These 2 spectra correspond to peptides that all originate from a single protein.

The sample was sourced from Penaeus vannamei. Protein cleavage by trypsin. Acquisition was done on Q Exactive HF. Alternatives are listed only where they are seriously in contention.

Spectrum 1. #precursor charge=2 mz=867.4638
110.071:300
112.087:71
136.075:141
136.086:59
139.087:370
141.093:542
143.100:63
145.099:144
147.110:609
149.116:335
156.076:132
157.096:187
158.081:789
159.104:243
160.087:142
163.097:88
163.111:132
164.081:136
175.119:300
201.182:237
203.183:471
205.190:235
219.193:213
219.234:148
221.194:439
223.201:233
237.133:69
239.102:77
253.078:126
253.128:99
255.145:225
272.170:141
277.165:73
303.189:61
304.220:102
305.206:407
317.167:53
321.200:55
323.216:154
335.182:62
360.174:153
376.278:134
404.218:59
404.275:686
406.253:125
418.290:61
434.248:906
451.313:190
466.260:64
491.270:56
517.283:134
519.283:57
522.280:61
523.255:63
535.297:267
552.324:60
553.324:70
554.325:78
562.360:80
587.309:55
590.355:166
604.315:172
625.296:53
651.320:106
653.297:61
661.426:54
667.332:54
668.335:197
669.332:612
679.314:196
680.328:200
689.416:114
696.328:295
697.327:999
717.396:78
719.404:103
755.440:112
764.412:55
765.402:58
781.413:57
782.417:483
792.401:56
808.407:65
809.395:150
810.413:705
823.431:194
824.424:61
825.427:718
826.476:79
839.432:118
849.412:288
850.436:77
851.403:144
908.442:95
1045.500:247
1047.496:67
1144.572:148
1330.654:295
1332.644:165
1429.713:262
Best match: (itraq8)-VWVHVEGYSTPR, probability 99%
Peak annotations:
175.119  y1 +R
272.170  y2 +P
680.328  y6
809.395  y7 +E
908.442  y8 +V
1045.500  y9 +H
523.255  y9²⁺
1144.572  y10 +V
1330.654  y11 +W
404.275  b1 +(itraq8)-V
590.355  b2 +W
689.416  b3 +V
826.476  b4 +H
255.145  y2-NH3
376.278  a1
562.360  a2
661.426  a3
110.071  Imm-H
112.087  Imm-R-NH3
136.075  Imm-Y

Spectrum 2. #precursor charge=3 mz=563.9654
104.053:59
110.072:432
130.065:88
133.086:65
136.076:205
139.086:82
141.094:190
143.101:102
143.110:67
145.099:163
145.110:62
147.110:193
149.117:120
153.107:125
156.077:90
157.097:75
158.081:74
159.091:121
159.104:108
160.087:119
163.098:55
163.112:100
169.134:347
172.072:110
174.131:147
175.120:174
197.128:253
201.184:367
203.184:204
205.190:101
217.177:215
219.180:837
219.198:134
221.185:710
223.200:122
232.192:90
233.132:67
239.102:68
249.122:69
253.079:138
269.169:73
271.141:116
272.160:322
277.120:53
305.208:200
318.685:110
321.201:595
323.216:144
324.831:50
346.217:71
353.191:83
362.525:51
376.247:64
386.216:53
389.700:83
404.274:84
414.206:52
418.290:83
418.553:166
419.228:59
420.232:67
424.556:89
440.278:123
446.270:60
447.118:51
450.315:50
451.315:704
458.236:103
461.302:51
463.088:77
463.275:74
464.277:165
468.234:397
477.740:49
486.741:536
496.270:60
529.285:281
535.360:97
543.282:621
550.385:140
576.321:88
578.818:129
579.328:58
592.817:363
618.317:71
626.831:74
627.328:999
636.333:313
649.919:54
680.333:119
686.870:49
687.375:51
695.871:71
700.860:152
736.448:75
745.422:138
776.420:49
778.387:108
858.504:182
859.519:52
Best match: (itraq8)-DRSDHGLVSFPVG, probability 99%
Peak annotations:
272.160  y3 +PVG
419.228  y4 +F
420.232  b1 +(itraq8)-D
778.387  b4 +RSD
389.700  b4²⁺
458.236  b5²⁺ +H
486.741  b6²⁺ +G
543.282  b7²⁺ +L
592.817  b8²⁺ +V
636.333  b9²⁺ +S
157.097  y2-H2O
626.831  y12-H2O²⁺
477.740  b6-H2O²⁺
627.328  b9-H2O²⁺
700.860  b10-H2O²⁺
110.072  Imm-H
305.208  tag ion

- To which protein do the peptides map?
  GH5 family protein GH5E (C7M84_015683, A0A423SQ44).

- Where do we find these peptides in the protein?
  VWVHVEGYSTPR (135-146), DRSDHGLVSFPVG (416-428).

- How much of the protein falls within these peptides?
  A total of 25 of 428 residues (6%).